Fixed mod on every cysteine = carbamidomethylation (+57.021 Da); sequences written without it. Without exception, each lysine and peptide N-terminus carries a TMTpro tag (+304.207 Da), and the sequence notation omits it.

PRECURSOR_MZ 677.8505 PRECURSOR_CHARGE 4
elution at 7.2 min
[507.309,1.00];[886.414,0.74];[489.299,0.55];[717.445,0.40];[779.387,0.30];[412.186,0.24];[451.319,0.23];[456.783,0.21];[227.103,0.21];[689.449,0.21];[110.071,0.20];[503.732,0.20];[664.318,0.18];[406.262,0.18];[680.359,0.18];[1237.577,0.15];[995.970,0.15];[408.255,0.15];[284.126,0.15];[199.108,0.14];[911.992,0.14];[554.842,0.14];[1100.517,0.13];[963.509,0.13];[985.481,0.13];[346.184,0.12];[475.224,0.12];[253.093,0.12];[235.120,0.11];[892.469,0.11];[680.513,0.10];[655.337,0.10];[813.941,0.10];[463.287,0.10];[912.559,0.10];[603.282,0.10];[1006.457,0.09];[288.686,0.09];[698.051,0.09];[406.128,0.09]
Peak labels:
346.184  y3
475.224  y4
603.282  y5
886.414  y7
985.481  y8
1100.517  y9
1237.577  y10
995.970  y17++
664.318  y17+++
406.262  b1
507.309  b2
717.445  b4
489.299  b2-H2O
689.449  a4
199.108  internal TP
227.103  internal PE
253.093  internal HD
284.126  internal PEG
110.071  H immonium
Best match: TTPLPEGQTLQHDVPWQEGNR with an M+1 precursor (99%)
Formula: C112[13C]7H184N32[15N]2O38; Theoretical neutral mass: 2706.3686 Da; Backbone bonds with an ion: 10 of 20; Protein match: Inositol-trisphosphate 3-kinase B (ITPKB, P27987); Organism: Homo sapiens; Residues whose order the peaks leave open: P3-L4, P5-Q11, P15-W16, G19-R21

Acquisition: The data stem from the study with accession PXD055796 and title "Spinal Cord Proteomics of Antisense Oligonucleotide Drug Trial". Source species: Homo sapiens. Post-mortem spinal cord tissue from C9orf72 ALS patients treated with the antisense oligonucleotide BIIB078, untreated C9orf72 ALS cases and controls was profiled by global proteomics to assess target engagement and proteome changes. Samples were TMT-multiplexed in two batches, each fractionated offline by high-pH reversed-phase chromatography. The sample: run type: fraction series; material: spinal cord tissue; extract: high-pH reversed-phase peptide fraction; fraction: 60. Cleaved with trypsin. The peptide ions were fragmented by HCD; the mass spectrometer was Orbitrap Astral.